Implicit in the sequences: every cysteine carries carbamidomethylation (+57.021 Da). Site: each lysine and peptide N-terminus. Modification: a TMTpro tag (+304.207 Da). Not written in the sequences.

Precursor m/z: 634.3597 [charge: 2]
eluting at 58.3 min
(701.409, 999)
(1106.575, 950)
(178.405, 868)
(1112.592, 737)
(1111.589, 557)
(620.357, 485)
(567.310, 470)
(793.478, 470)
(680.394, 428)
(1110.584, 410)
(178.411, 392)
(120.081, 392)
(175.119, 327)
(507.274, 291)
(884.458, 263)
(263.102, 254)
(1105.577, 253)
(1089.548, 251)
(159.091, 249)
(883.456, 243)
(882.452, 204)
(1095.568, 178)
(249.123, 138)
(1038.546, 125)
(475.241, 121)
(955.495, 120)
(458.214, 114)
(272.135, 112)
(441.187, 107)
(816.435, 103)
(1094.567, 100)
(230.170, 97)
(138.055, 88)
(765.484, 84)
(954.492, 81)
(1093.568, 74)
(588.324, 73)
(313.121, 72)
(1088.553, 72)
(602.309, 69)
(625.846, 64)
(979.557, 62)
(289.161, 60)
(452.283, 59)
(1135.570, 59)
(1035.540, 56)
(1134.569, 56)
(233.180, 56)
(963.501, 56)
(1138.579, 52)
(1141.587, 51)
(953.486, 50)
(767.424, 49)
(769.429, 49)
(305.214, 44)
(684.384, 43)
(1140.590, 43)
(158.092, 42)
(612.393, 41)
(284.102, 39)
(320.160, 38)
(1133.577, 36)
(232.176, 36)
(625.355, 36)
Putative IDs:
1. FDLIWNR: very high
Mods: only the fixed ones; Formula: C54[13C]7H91N13[15N]2O14; Theoretical neutral mass: 1266.7045 Da; Intensity explained: 35%; Bond coverage: 6 of 6; Source protein: ATP synthase mitochondrial F1 complex assembly factor 1 (ATPAF1, Q5TC12); Protein positions: 184-190; Species: Homo sapiens; Observed mass: 1266.705 Da; Stretches of unproven order: none
Fragment matches: y1 at 175.119, y2 at 289.161, y3 at 475.241, y4 at 588.324, y5 at 701.409, y6 at 816.435, b1 at 452.283, b2 at 567.310, b3 at 680.394, b4 at 793.478, b5 at 979.557, y1-NH3 at 158.092, y2-NH3 at 272.135, y3-NH3 at 458.214, y5-NH3 at 684.384, a4 at 765.484, p-H2O^2+ at 625.355, p-NH3^2+ at 625.846, imm F at 120.081, imm W at 159.091, tag ion at 305.214

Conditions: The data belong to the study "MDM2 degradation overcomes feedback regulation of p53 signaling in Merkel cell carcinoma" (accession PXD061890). Organism: Homo sapiens. Protease: trypsin. Mass spectrometer: Orbitrap Fusion Lumos. Fragmentation method: HCD.